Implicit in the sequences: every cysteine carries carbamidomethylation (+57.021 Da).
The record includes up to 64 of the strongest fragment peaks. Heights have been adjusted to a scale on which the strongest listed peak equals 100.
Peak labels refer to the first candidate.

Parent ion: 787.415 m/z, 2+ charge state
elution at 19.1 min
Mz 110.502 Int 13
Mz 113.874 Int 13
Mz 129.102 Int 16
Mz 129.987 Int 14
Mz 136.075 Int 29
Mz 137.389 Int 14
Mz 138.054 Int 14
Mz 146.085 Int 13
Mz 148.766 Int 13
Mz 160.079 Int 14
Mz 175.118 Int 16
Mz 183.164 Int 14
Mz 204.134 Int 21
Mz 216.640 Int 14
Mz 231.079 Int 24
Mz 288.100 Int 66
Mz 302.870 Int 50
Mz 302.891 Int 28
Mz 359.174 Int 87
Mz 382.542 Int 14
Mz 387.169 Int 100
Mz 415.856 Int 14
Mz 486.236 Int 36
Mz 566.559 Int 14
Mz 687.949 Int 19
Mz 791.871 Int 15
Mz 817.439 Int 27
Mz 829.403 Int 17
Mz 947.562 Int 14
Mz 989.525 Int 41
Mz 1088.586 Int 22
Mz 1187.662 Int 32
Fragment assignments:
204.134	y2 +GK
817.439	y8
989.525	y10 +AT
1088.586	y11 +V
1187.662	y12 +V
231.079	b2 +[+27.9949]-AM
288.100	b3 +G
387.169	b4 +V
486.236	b5 +V
129.102	y1-H2O
359.174	a4
Match: [+27.9949]-AMGVVVATGVNTEIGK
Conf.: tentative, 40%
Observed mass: 1572.815 Da

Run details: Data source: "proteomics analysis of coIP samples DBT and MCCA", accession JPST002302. The sample was obtained from Mus musculus. The protease used was trypsin. These are HCD spectra acquired on Q Exactive.